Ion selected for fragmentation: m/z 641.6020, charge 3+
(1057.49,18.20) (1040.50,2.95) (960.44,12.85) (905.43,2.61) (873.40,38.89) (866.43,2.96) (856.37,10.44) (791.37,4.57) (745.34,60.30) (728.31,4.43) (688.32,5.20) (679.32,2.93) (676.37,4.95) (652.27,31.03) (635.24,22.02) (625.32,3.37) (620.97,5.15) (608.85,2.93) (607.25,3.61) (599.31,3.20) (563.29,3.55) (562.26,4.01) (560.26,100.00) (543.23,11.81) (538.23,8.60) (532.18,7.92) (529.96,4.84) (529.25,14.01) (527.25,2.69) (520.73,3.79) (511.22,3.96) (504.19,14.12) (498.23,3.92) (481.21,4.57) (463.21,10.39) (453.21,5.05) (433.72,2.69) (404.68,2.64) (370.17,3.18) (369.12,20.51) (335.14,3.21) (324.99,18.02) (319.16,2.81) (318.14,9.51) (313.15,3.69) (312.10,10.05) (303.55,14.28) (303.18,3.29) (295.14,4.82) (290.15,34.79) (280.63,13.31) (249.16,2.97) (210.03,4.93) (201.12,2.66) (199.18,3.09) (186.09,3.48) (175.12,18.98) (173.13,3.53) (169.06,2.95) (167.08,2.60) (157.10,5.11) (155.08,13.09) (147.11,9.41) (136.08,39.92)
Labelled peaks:
mz,ion
560.26,y4
745.34,y6
136.08,immonium Y
873.40,y7
652.27,int(PGYYGN)
369.12,b4
175.12,y1
1057.49,y9
504.19,a5
529.25,y9(2+)
280.63,y4(2+)
155.08,int(PG)
960.44,y8
543.23,y4-NH3
856.37,y7-NH3
463.21,y3
312.10,b3
318.14,int(PGY)
538.23,int(PGYYG)
532.18,b5
688.32,y5
295.14,int(PSQ-H2O)
481.21,int(PGYY)
728.31,y6-NH3
498.23,int(PSQGQ)
520.73,y9-NH3(2+)
313.15,int(PSQ)
186.09,int(QG)
303.18,y2
370.17,int(PSQG)
Candidate: C[Pyro-carbamidomethyl]APGYYGNPSQGQPC[Carbamidomethyl]QR - 70% or anything else - 30%

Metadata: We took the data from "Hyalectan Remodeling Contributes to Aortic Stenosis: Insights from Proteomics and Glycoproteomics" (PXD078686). Sample origin: Homo sapiens. Human aortic valve leaflets from heart transplant donors (controls) and from patients with calcific aortic valve disease, the latter split into noncalcified and calcified regions, were profiled by extracellular matrix proteomics to study hyalectan remodelling. This dataset holds the guanidine hydrochloride (core matrisome) extracts. The sample: material: aortic valve leaflet; extract: 4 M guanidine hydrochloride extract (core matrisome), deglycosylated. The enzyme used for digestion was trypsin. MS instrument: Q Exactive HF | fragmentation: HCD.